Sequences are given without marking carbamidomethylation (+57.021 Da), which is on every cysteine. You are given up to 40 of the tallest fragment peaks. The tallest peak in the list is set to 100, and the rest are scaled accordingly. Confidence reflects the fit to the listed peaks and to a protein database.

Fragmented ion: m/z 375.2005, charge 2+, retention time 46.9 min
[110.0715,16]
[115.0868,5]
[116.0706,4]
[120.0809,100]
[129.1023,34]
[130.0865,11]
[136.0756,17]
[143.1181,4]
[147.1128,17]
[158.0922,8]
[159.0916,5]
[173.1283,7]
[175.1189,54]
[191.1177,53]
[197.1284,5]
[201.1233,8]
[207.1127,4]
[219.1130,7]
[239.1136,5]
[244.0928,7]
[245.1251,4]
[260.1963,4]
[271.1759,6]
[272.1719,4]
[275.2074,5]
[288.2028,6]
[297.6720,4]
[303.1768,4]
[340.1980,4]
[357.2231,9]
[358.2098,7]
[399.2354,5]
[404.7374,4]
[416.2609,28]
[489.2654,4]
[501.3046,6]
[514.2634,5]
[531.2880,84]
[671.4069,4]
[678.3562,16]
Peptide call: FADLAGR (confidence 0.90)
Formula: C33H52N10O10 | Precursor error: -0.5 ppm | Cleavages seen: 4 of 6 | Neutral mass: 748.386 Da | Stretches of unproven order: F1-A2, A5-G6
Peak labels:
* 120.0809 = F immonium
* 158.0922 = y1-17
* 175.1189 = y1
* 191.1177 = a2
* 219.1130 = b2
* 303.1768 = y3
* 399.2354 = y4-17
* 416.2609 = y4
* 514.2634 = y5-17
* 531.2880 = y5

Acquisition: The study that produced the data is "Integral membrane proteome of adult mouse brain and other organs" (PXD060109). Organism of origin: Mus musculus. Enzyme used for proteolysis: trypsin.